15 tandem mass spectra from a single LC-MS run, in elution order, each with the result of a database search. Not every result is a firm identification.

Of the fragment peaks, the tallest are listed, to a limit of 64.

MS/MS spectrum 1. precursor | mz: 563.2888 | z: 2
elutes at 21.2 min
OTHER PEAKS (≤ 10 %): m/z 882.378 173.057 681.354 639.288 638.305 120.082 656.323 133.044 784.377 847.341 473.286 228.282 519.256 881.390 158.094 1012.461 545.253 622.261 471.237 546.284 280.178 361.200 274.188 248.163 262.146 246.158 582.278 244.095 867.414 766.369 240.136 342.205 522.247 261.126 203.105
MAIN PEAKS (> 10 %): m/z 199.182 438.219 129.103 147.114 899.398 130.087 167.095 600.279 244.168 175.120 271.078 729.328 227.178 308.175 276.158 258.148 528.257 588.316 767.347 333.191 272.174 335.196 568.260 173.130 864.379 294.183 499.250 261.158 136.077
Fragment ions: 147.114 y1; 261.158 y2; 528.257 y4; 656.323 y5; 784.377 y6; 899.398 y7; 227.178 b2; 342.205 b3; 129.103 y1-18; 130.087 y1-17; 639.288 y5-17; 767.347 y6-17; 881.390 y7-18; 882.378 y7-17; 199.182 a2
Likeliest peptide: LIDQQNH[+15.9949]NK 75%

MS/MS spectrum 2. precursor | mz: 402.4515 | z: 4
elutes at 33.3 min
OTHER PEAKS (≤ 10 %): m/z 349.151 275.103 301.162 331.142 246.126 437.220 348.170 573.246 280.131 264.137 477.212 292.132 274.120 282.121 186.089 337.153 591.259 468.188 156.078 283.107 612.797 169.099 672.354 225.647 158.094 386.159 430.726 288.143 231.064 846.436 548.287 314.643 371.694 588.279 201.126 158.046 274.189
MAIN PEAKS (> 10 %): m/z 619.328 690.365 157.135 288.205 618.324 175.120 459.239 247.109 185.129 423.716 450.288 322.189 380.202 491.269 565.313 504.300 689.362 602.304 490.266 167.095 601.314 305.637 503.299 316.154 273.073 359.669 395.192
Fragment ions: 450.288 y3; 225.647 y3^2+; 565.313 y4; 380.202 y5^2+; 846.436 y6; 423.716 y6^2+; 459.239 y7^2+; 292.132 b2; 349.151 b3; 477.212 b4; 591.259 b5; 548.287 y4-17; 371.694 y5-17^2+; 274.120 b2-18; 275.103 b2-17; 331.142 b3-18; 573.246 b5-18; 264.137 a2; 468.188 int(ASH[+57.0215]D)
Likeliest peptide: QYGQNVASH[+57.0215]DFRK 75%

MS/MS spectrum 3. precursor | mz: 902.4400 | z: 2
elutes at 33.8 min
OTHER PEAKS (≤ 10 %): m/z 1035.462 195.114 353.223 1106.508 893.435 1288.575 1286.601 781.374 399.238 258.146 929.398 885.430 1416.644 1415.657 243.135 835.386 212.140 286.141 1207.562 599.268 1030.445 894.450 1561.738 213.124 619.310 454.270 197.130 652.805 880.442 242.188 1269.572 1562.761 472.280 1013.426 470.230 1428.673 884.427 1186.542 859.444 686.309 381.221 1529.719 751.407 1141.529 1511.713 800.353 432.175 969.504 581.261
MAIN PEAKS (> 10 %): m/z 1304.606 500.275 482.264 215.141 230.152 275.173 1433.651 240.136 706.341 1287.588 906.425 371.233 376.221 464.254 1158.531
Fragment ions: 275.173 y2; 376.221 y3; 619.310 y5; 706.341 y6; 835.386 y7; 906.425 y8; 1035.462 y9; 1106.508 y10; 1207.562 y11; 1304.606 y12; 652.805 y12^2+; 1433.651 y13; 1561.738 y14; 781.374 y14^2+; 243.135 b2; 371.233 b3; 500.275 b4; 969.504 b9; 1428.673 b13; 1529.719 b14; 258.146 y2-17; 1286.601 y12-18; 1287.588 y12-17; 1415.657 y13-18; 1416.644 y13-17; 353.223 b3-18; 482.264 b4-18; 751.407 b7-18; 880.442 b8-18; 1511.713 b14-18; 215.141 a2; 472.280 a4; 893.435 prec-18^2+; 212.140 int(TK-18); 230.152 int(TK); 242.188 int(IK); 432.175 int(SNET); 470.230 int(PTAEA); 599.268 int(PTAEAE)
Likeliest peptide: EIKEPTAEAESNETKQ 75%

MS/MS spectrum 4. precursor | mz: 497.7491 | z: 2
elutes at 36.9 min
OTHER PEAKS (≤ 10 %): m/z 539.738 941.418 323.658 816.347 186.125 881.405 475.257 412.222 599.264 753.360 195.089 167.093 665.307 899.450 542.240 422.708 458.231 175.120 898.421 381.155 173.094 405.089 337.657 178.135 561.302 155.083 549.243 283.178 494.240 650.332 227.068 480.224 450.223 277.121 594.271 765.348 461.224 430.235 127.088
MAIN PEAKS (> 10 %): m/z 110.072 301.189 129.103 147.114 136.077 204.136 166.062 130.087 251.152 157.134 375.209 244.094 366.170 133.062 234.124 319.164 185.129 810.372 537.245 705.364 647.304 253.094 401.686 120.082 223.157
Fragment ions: 147.114 y1; 319.164 y2; 475.257 y4; 647.304 y6; 810.372 y7; 881.405 y8; 185.129 b2; 129.103 y1-18; 130.087 y1-17; 458.231 y4-17; 157.134 a2; 136.077 immonium Y
Likeliest peptide: IAYGDGVD[+57.0215]K 70%

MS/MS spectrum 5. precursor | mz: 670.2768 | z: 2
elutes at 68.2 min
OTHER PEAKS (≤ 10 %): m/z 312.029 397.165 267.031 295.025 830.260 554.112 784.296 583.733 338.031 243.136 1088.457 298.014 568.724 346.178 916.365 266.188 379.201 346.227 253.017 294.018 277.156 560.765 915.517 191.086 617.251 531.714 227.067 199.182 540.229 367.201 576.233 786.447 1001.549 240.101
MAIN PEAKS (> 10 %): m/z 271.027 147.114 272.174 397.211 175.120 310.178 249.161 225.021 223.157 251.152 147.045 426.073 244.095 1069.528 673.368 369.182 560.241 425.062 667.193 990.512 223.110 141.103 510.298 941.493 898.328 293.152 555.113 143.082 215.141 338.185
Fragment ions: 147.114 y1; 310.178 y2; 397.211 y3; 510.298 y4; 673.368 y5; 786.447 y6; 244.095 b2; 554.112 b4; 667.193 b5; 830.260 b6; 293.152 y2-17; 379.201 y3-18; 227.067 b2-17
Likeliest peptide: DQQEIYISYK with an iron(III) ion in place of three protons (+52.911 Da); the site is not settled 90%

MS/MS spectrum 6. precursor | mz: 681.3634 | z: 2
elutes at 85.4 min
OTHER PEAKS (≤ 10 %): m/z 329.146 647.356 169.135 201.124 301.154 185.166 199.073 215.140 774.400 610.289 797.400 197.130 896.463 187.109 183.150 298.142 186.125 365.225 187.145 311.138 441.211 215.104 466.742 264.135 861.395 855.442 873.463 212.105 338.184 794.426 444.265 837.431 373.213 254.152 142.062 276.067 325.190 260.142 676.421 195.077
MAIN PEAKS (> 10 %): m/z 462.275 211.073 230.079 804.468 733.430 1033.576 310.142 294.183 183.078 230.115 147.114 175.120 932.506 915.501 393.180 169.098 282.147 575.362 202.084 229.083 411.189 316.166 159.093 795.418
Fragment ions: 147.114 y1; 294.183 y2; 365.225 y3; 462.275 y4; 575.362 y5; 733.430 y7; 804.468 y8; 1033.576 y10; 230.079 b2; 329.146 b3; 444.265 y4-18; 915.501 y9-17; 311.138 b3-18; 202.084 a2; 301.154 a3; 169.098 int(PA); 187.145 int(TL-28); 197.130 int(TL-18); 201.124 int(VT); 212.105 int(TQ-18); 215.140 int(TL); 230.115 int(TQ); 316.166 int(PAF)
Likeliest peptide: [+57.0215]-DGVTQAGTLPAFK 50%; D[+57.0215]GVTQAGTLPAFK 25%
These differ only in where the modification sits.

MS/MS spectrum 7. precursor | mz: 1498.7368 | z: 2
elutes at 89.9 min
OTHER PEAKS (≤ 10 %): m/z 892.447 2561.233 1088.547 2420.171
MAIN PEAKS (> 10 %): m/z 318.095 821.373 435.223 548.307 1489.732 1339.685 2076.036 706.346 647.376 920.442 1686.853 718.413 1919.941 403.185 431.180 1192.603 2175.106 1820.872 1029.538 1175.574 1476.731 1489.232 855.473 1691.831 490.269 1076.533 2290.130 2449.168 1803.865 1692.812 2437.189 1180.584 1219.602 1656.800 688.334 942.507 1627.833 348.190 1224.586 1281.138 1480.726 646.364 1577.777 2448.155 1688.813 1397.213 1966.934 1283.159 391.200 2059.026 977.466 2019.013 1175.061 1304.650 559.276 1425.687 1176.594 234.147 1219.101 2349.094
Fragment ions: 234.147 y2; 348.190 y3; 435.223 y4; 548.307 y5; 647.376 y6; 718.413 y7; 855.473 y8; 942.507 y9; 1029.538 y10; 1192.603 y11; 1339.685 y12; 1476.731 y13; 1577.777 y14; 1691.831 y15; 1820.872 y16; 1919.941 y17; 2019.013 y18; 2076.036 y19; 2175.106 y20; 2290.130 y21; 2437.189 y22; 1219.101 y22^2+; 1283.159 y23^2+; 1397.213 y25^2+; 318.095 b3; 431.180 b4; 559.276 b5; 706.346 b6; 821.373 b7; 920.442 b8; 977.466 b9; 1076.533 b10; 1304.650 b12; 1656.800 b15; 1803.865 b16; 1966.934 b17; 2349.094 b21; 1175.061 b21^2+; 2448.155 b22; 1224.586 b22^2+; 2561.233 b23; 1281.138 b23^2+; 1175.574 y11-17; 2420.171 y22-17; 688.334 b6-18; 403.185 a4; 892.447 a8; 1489.232 prec-18^2+; 1489.732 prec-17^2+; 391.200 int(KFD); 490.269 int(KFDV); 1219.602 y22^2+ M+1; 2449.168 b22 M+1
Likeliest peptide: SDDIKFDVGVVENTHFYSSHAVISNSK picked at isotope +1 99%
Chemical formula: C132H199N35O45; Bonds covered: 24 of 26; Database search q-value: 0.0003

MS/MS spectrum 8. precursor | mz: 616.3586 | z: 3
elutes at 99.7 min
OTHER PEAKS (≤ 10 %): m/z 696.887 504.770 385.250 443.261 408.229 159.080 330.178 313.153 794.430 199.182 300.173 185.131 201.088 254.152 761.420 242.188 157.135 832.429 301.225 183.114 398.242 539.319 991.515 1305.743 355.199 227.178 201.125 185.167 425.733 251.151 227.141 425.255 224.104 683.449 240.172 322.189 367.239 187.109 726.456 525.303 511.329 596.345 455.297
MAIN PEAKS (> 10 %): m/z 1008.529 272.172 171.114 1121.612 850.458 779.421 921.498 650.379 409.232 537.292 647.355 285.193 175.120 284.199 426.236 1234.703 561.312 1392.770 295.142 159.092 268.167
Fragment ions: none
Likeliest peptide: no peptide assigned

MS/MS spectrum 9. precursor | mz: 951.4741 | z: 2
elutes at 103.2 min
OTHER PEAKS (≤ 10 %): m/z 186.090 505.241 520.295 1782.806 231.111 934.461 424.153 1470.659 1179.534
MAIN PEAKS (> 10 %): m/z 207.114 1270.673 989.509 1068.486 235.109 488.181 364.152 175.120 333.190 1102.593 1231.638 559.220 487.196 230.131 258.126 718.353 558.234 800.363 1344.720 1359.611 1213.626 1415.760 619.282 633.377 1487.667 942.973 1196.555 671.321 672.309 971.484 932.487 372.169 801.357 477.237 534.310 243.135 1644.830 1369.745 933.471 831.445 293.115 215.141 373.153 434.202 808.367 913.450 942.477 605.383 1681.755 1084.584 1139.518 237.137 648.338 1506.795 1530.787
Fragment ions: none
Likeliest peptide: no reliable match

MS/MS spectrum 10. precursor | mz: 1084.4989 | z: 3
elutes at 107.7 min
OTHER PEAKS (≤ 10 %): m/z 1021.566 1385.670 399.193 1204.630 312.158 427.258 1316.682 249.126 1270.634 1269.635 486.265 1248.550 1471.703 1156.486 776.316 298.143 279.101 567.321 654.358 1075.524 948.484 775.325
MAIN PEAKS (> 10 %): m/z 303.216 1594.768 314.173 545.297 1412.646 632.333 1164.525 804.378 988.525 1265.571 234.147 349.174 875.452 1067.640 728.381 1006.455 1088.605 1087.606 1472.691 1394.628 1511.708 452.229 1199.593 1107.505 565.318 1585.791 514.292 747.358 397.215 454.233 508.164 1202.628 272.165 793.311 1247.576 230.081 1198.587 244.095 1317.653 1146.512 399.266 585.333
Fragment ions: 234.147 y2; 349.174 y3; 545.297 y5; 632.333 y6; 747.358 y7; 804.378 y8; 1006.455 y9; 1107.505 y10; 1164.525 y11; 1265.571 y12; 1412.646 y13; 1511.708 y14; 314.173 b3; 427.258 b4; 514.292 b5; 585.333 b6; 948.484 b9; 1146.512 y11-18; 1247.576 y12-18; 1248.550 y12-17; 1394.628 y13-18; 567.321 b6-18; 654.358 b7-18; 399.266 a4; 244.095 int(QD); 249.126 int(FT); 272.165 int(LSA); 312.158 int(PVD); 399.193 int(DSPV)
Likeliest peptide: VVDLSASFEGSQDQNYVFTGTW[+15.9949]GDSPVDSK 90%
Chemical formula: C142H207N35O53; Bonds covered: 17 of 29; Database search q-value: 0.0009

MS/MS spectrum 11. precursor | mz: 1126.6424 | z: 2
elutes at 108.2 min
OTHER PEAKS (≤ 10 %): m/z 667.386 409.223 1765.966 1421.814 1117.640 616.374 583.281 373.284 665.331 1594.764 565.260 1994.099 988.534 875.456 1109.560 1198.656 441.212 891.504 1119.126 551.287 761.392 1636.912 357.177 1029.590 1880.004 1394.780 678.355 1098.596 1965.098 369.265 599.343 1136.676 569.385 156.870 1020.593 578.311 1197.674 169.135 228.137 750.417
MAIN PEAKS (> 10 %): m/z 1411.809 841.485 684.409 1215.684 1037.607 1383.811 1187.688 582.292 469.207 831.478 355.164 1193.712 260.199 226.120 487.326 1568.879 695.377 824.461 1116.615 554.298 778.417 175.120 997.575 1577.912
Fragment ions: 260.199 y2; 373.284 y3; 487.326 y4; 616.374 y5; 841.485 y7; 1037.607 y9; 1136.676 y10; 1421.814 y13; 1568.879 y14; 369.265 b3; 569.385 b5; 684.409 b6; 831.478 b7; 1029.590 b9; 1116.615 b10; 1215.684 b11; 1411.809 b13; 1636.912 b15; 1765.966 b16; 1880.004 b17; 599.343 y5-17; 824.461 y7-17; 1965.098 y18-18; 667.386 b6-17; 1098.596 b10-18; 1197.674 b11-18; 1198.656 b11-17; 1394.780 b13-17; 988.534 b18-17^2+; 1187.688 a11; 1383.811 a13; 1117.640 prec-18^2+; 226.120 int(PQ); 228.137 int(NL); 355.164 int(PQE); 357.177 int(ENL); 469.207 int(PQEN); 551.287 int(PVPQE); 582.292 int(PQENL); 665.331 int(PVPQEN); 695.377 int(PQENLI)
Likeliest peptide: RIVSLDFPTSVPVPQENLIK 99%
Chemical formula: C103H170N26O30; Bonds covered: 12 of 19; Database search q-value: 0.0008

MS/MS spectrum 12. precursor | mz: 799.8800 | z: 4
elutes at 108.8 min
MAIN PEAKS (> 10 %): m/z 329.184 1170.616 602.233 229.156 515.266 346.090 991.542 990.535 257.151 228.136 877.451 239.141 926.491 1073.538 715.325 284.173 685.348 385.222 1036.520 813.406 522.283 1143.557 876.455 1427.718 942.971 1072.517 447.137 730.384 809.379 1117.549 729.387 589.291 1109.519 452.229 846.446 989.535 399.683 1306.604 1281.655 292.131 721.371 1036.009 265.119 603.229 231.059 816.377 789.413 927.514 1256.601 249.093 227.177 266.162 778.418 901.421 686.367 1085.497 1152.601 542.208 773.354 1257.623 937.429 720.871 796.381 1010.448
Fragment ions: 284.173 y2; 385.222 y3; 522.283 y4; 685.348 y5; 813.406 y6; 926.491 y7; 1170.616 y9; 1427.718 y11; 778.418 y12^2+; 942.971 y15^2+; 1036.009 y16^2+; 1117.549 y17^2+; 257.151 b2; 602.233 b5; 715.325 b6; 816.377 b7; 266.162 y2-18; 796.381 y6-17; 1152.601 y9-18; 1281.655 y10-17; 876.455 y14-18^2+; 239.141 b2-18; 229.156 a2; 249.093 int(TM[+15.9949]); 292.131 int(QY); 346.090 int(DDD); 447.137 int(TDDD); 1036.520 y16^2+ M+1
Likeliest peptide: [+42.0106]-ITDDDLTM[+15.9949]YWDDVKEQPFLQYHTHK 85%
Chemical formula: C144H206N34O47S; Bonds covered: 16 of 24; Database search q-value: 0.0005

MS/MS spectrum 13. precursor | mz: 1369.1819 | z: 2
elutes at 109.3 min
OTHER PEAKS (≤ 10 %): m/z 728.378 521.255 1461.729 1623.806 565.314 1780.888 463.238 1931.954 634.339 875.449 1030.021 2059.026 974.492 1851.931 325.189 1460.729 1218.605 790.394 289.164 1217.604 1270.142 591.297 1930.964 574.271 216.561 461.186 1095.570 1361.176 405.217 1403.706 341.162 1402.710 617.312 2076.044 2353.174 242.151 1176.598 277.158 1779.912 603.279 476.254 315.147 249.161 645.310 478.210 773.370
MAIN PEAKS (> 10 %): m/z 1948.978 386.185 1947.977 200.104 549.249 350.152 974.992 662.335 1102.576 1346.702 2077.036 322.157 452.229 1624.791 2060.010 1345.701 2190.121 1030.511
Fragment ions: 289.164 y2; 452.229 y3; 565.314 y4; 728.378 y5; 875.449 y6; 1102.576 y8; 1217.604 y9; 1345.701 y10; 1460.729 y11; 1623.806 y12; 1947.977 y15; 974.492 y15^2+; 2076.044 y16; 1176.598 y18^2+; 200.104 b2; 386.185 b3; 549.249 b4; 662.335 b5; 790.394 b6; 1930.964 y15-17; 645.310 b5-17; 773.370 b6-17; 521.255 a4; 634.339 a5; 242.151 int(LQ); 249.161 int(YL-28); 277.158 int(YL); 315.147 int(QW); 322.157 int(WY-28); 325.189 int(PAK[+27.9949]); 350.152 int(WY); 405.217 int(YLQ); 463.238 int(WYL); 478.210 int(QWY); 591.297 int(QWYL); 603.279 int(PAK[+27.9949]YD); 1218.605 y9 M+1; 1346.702 y10 M+1; 1461.729 y11 M+1; 1931.954 y15-17 M+1
Likeliest peptide: AQWYLQPAK[+27.9949]YDKDNLFYIYNR 90%
Chemical formula: C130H181N31O35; Bonds covered: 15 of 20; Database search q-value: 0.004

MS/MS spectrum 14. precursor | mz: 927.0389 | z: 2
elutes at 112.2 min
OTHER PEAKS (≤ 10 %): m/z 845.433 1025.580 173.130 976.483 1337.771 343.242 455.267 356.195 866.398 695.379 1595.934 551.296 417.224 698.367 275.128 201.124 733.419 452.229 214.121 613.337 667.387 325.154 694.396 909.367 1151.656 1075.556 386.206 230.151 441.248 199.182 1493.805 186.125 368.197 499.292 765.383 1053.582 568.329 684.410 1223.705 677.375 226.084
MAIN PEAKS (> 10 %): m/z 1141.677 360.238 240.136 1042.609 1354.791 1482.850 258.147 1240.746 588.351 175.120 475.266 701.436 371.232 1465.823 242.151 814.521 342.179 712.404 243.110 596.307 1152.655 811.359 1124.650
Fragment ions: 175.120 y1; 360.238 y2; 475.266 y3; 588.351 y4; 701.436 y5; 814.521 y6; 1042.609 y8; 1141.677 y9; 1240.746 y10; 1354.791 y11; 1482.850 y12; 1595.934 y13; 258.147 b3; 371.232 b4; 499.292 b5; 613.337 b6; 712.404 b7; 1152.655 b11; 684.410 y5-17; 1025.580 y8-17; 1124.650 y9-17; 1337.771 y11-17; 1465.823 y12-17; 733.419 y12-17^2+; 240.136 b3-18; 596.307 b6-17; 694.396 b7-18; 695.379 b7-17; 230.151 a3; 173.130 int(SI-28); 186.125 int(NV-28); 201.124 int(SI); 214.121 int(NV); 242.151 int(IQ); 243.110 int(QN); 342.179 int(QNV); 356.195 int(IQN); 441.248 int(QNVV); 455.267 int(IQNV)
Likeliest peptide: GSIIQNVVNNLIIDK[+57.0215]R 90%
Chemical formula: C80H141N25O25; Bonds covered: 12 of 15; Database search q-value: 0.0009

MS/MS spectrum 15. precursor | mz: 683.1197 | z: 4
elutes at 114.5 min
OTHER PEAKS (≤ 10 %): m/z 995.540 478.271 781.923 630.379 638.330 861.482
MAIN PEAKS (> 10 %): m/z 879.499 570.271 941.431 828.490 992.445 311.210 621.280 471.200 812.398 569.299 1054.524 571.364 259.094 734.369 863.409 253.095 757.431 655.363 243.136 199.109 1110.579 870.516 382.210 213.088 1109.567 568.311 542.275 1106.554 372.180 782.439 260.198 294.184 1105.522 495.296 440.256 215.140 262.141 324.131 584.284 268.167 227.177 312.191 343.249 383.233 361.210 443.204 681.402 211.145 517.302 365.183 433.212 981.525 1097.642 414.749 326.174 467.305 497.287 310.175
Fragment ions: 310.175 y2; 1109.567 y9; 781.923 y14^2+; 253.095 b2; 324.131 b3; 471.200 b4; 570.271 b5; 812.398 b7; 941.431 b8; 1054.524 b9; 443.204 a4; 542.275 a5; 294.184 int(LPT-18); 312.191 int(LPT); 372.180 int(LEE); 383.233 int(PTLA); 433.212 int(DAFV); 569.299 int(PTLAAD); 1110.579 y9 M+1
Likeliest peptide: HDAFVLEEILPTLAADLK[+57.0215]ASVEYK 30%

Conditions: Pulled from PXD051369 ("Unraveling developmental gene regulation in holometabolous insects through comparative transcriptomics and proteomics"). Organism(s): Bombyx mori. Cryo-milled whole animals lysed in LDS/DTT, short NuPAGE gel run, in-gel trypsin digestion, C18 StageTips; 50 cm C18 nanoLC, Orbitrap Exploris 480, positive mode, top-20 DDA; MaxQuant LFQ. Sample details: material: whole animal; time: egg, freshly laid (white); stage: egg. Digested with trypsin. Acquired on Orbitrap Exploris 480 with HCD.